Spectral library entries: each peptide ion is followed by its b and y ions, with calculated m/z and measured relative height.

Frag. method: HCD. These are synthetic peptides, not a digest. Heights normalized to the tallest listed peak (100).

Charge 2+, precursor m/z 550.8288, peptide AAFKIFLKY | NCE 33
143.081  25 b2
182.081  100 y1
310.176  59 y2
406.257  11 y6^2
418.245  18 b4
479.792  18 y7^2
515.310  18 y8^2
531.329  27 b5
570.329  18 y4
678.397  48 b6
683.413  28 y5
791.481  40 b7
811.508  10 y6
958.576  16 y7

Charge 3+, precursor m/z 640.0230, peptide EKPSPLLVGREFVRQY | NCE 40
182.081  6 y1
258.145  2 b2
310.140  2 y2
355.198  1 b3
442.230  1 b4
466.241  4 y3
499.264  1 y7^2
527.775  3 y8^2
565.309  2 y4
577.309  7 y9^2
633.851  15 y10^2
690.393  12 y11^2
712.378  6 y5
726.914  3 b13^2
738.920  44 y12^2
765.451  1 b7
782.436  26 y13^2
830.962  100 y14^2
841.420  4 y6
895.010  1 y15^2
921.540  1 b9
1054.543  1 y8
1153.611  1 y9
1206.684  1 b11
1476.832  1 y12

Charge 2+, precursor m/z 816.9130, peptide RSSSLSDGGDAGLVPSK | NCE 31
147.113  10 y1
234.145  15 y2
331.198  100 y3
418.204  1 b4
430.266  8 y4
481.712  4 b10^2
517.231  6 b11^2
531.289  2 b5
545.742  9 b12^2
602.284  2 b13^2
618.321  1 b6
651.818  1 b14^2
671.409  4 y7
733.348  15 b7
790.369  1 b8
847.390  1 b9
900.479  3 y10
962.417  21 b10
1033.454  4 b11
1090.476  26 b12
1203.560  29 b13
1302.628  58 b14
1302.654  58 y14
1389.686  1 y15

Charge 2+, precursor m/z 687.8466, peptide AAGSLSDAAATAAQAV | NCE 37
118.086  54 y1
143.081  63 b2
189.123  58 y2
200.103  100 b3
287.135  23 b4
317.182  8 y3
400.219  12 b5
602.278  18 b7
673.315  27 b8
744.352  28 b9
815.389  23 b10
916.437  14 b11

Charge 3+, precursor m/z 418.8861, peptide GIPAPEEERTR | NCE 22
171.113  5 b2
175.119  1 y1
281.159  3 y4^2
345.680  1 y5^2
410.201  1 y6^2
432.268  1 y3
458.728  30 y7^2
494.246  7 y8^2
542.773  100 y9^2
561.310  1 y4
916.448  1 y7

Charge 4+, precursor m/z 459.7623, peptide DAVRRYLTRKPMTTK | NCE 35
147.113  100 y1
187.071  16 b2
248.160  10 y2
289.154  6 y5^2
299.675  13 b5^2
349.208  8 y3
377.884  8 b9^3
420.583  16 b10^3
431.252  58 y7^2
442.241  6 b4
465.603  13 y11^3
496.614  15 b12^3
530.296  36 b13^3
563.979  78 b14^3
566.323  8 b9^2
574.338  7 y14^3
577.301  16 y5
619.850  6 y10^2
678.897  9 b11^2

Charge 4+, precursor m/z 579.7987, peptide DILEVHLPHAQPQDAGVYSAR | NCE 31
175.119  6 y1
229.118  14 b2
246.156  5 y2
248.629  11 y4^2
298.164  3 y5^2
333.188  28 y3
342.202  5 b3
471.245  6 b4
496.251  100 y4
531.939  3 b14^3
532.262  6 y10^2
570.313  7 b5
595.320  11 y5
615.983  3 y17^3
627.336  21 b11^2
652.341  43 y6
696.692  2 y19^3
707.372  5 b6
723.378  7 y7
739.891  8 b13^2
797.405  29 b14^2
805.408  3 y15^2
820.456  9 b7
832.923  7 b15^2
838.405  10 y8
861.434  35 b16^2
910.968  5 b17^2
1253.664  8 b11

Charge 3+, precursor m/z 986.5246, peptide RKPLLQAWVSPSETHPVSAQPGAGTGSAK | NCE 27
147.113  9 y1
218.150  7 y2
520.273  12 y6
614.320  15 y14^2
682.849  15 y15^2
733.373  16 y16^2
745.384  62 y9
746.917  8 b13^2
797.441  11 b14^2
865.970  77 b15^2
889.937  14 y19^2
933.453  10 y20^2
944.480  11 y11
964.031  15 b17^2
1031.512  24 y12
1043.066  11 b19^2
1092.668  10 b9
1107.095  27 b20^2
1130.580  7 y13
1179.700  12 b10
1219.651  8 b23^2
1227.633  100 y14
1492.827  12 b13
1593.875  13 b14
1730.934  7 b15

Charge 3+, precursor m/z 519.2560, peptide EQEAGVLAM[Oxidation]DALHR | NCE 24
175.119  8 y1
258.108  8 b2
306.167  3 y5^2
312.178  6 y2
379.684  5 y6^2
387.151  2 b3
415.203  23 y7^2
425.262  4 y3
471.745  65 y8^2
496.299  3 y4
521.279  17 y9^2
549.790  100 y10^2
585.308  76 y11^2
611.326  8 y5
614.278  2 b6
649.830  83 y12^2
727.362  3 b7
758.361  6 y6
829.398  11 y7
942.483  7 y8